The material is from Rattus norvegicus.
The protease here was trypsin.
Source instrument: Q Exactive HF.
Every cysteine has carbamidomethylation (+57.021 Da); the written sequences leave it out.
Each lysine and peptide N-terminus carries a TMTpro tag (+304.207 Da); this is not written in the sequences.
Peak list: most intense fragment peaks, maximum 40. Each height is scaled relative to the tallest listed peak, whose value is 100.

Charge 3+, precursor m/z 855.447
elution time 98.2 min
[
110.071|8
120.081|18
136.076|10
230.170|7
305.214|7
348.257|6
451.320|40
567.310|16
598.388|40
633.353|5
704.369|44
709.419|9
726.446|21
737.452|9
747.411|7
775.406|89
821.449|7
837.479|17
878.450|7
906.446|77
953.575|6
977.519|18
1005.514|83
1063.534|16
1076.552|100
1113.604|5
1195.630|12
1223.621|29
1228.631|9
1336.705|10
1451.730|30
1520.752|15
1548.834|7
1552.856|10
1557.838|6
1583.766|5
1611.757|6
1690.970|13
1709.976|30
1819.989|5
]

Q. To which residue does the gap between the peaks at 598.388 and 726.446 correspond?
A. Peak-to-peak difference 128.058; matches glutamine (Q), residue mass 128.059.

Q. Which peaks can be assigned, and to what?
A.
b7: 1076.552
b4: 775.406
b6: 1005.514
b5: 906.446
b3: 704.369
y1: 451.320
y2: 598.388
b10: 1451.730
b8: 1223.621
y3: 726.446
imm. F: 120.081
a6: 977.519
y4-NH3: 837.479
b2: 567.310
a8: 1195.630
b9: 1336.705
y7: 1228.631
y3-NH3: 709.419
imm. H: 110.071
a5: 878.450
tag ion: 305.214
a4: 747.411
y5: 953.575
b11: 1611.757
y6: 1113.604
a11: 1583.766

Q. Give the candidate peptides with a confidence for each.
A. {"FDHAMVAFLDCVQQFK": "very strong"}

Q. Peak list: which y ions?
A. y1, y2, y3, y5, y6 and y7.

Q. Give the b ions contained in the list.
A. b2, b3, b4, b5, b6, b7, b8, b9, b10 and b11.